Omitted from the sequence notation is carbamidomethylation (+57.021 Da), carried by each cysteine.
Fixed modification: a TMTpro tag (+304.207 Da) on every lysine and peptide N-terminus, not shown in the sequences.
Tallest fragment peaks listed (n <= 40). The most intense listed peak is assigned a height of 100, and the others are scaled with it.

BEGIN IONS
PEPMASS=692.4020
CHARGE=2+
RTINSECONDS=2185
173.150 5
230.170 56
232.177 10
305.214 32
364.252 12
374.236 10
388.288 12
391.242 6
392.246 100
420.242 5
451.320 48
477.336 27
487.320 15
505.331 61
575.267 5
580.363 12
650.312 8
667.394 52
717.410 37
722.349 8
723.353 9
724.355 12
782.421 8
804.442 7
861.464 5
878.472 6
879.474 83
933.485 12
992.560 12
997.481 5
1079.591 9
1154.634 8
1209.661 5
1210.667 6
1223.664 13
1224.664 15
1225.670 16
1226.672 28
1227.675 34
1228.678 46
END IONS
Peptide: SLPDSEK, confident
PTMs: only the fixed ones; Elemental formula: C48[13C]14H104N10[15N]4O20; Precursor error: -0.6 ppm; Matched intensity: 61%; Bond coverage: 6 of 6; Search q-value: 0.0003; Stretches of unproven order: none
Identified fragments:
cleaved tag 305.214
a1 364.252
b1 392.246
y1 451.320
a2 477.336
b2-H2O 487.320
b2 505.331
y2 580.363
y3 667.394
b4 717.410
y4 782.421
b5 804.442
y5-H2O 861.464
y5 879.474
b6 933.485
y6 992.560

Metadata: The biological source of the sample is Arabidopsis thaliana. Recorded for this sample: material: seedlings; medium: MS solid medium. The digest was prepared with trypsin. Fragmentation by HCD; spectra measured on Q Exactive HF.